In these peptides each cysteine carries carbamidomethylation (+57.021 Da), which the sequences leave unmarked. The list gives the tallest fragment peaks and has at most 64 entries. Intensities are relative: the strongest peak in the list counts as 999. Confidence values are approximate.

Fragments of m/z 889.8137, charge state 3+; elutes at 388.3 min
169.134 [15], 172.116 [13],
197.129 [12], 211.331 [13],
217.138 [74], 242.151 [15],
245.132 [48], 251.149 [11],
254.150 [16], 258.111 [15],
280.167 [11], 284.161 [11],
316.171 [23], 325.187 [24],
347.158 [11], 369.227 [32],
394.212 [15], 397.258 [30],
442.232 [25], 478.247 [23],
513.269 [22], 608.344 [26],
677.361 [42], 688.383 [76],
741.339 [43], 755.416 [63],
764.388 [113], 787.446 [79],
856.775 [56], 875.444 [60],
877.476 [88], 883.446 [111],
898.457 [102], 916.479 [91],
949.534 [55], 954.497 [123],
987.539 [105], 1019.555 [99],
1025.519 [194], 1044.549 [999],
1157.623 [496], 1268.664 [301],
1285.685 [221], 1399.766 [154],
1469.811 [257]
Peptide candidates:
1) MIAPVGASTIQEAIQIGAEVYQHLK: 90%
Bonds covered: 11 of 24
Protein: Enolase 2 (ENO2, Q9BPL7)
Precursor neutral mass: 2666.419 Da
Specificity: one end was not made by the enzyme
Order not shown by the fragments: M1-I2, P4-E12, A13-I14, Y21-Q22, H23-K25
Peak labels: y3 397.258, y5 688.383, y6 787.446, y7 916.479, y8 987.539, y9 1044.549, y10 1157.623, y11 1285.685, y13 1469.811, b2 245.132, b3 316.171, y11-NH3 1268.664, a2 217.138, internal-PV-CO 169.134, internal-PV 197.129, internal-IQ 242.151, internal-HL 251.149, internal-PVG 254.150, internal-QE 258.111, internal-APVG 325.187, internal-IQEA 442.232, internal-PVGAST 513.269

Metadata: The study covers Homo sapiens and Toxoplasma gondii RH. The study tests whether the transcription factors AP2XII-1 and AP2XI-2 repress merozoite genes in Toxoplasma tachyzoites. Human fibroblasts were infected with an RH strain in which both factors carry auxin-inducible degrons. The cells were treated with indole-3-acetic acid for 24, 32 or 48 h or mock-treated, and whole-proteome changes were measured in three biological replicates per condition. Sample conditions: strain: RH AP2XII-1 mAID / AP2XI-2 mAID; material: infected human foreskin fibroblast cells; genotype: AP2XII-1 and AP2XI-2 conditional double knockdown (auxin-inducible degron); treatment: indole-3-acetic acid (AP2 depletion); time: 48 h; medium: DMEM with 10% fetal bovine serum. Cleavage enzyme: trypsin. The mass spectrometer used for acquisition was Q Exactive HF.